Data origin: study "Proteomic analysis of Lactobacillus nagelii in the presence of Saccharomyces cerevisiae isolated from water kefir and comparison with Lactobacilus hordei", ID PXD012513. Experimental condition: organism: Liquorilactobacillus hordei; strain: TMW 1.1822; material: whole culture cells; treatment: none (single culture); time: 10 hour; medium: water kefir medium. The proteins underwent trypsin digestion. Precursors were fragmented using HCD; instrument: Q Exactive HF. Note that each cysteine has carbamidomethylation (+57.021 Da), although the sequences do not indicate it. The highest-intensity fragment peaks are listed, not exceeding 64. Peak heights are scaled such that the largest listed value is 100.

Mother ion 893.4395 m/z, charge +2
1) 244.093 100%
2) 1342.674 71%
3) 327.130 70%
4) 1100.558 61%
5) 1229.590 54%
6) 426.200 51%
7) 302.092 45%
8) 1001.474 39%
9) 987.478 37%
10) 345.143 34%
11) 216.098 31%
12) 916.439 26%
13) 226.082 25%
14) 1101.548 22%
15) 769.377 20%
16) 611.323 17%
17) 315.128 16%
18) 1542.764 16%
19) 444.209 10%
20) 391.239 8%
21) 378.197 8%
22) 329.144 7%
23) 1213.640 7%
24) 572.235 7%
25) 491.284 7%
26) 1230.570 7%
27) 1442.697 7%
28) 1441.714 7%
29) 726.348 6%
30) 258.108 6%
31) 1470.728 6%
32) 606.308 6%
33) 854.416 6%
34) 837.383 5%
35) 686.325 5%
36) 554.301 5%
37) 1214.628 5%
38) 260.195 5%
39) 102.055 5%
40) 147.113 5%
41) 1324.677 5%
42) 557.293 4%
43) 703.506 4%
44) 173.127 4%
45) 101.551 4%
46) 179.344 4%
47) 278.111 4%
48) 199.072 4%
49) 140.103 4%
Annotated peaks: y1 +K = 147.113; y2 +L = 260.195; y3 +M = 391.239; y4 +Y = 554.301; y5 +G = 611.323; y6 +D = 726.348; y7 +Q = 854.416; y8 +F = 1001.474; y9 +V = 1100.558; y10 +E = 1229.590; y11 +I = 1342.674; b2 +NE = 244.093; b3 +T = 345.143; b4 +V = 444.209; b5 +I = 557.293; b6 +E = 686.325; y7-NH3 = 837.383; y11-H2O = 1324.677; b2-H2O = 226.082; b3-H2O = 327.130; b4-H2O = 426.200; a2 = 216.098; imm. E = 102.055
Best candidate: NETVIEVFQDGYMLK (confidence 99%)
Elemental formula: C80H124N18O26S | Backbone bonds with an ion: 13 of 14 | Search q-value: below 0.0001 | From protein: Protein GrpE (grpE, A0A3Q8CCC1) | Protein's organism: Liquorilactobacillus hordei | Observed mass: 1784.864 Da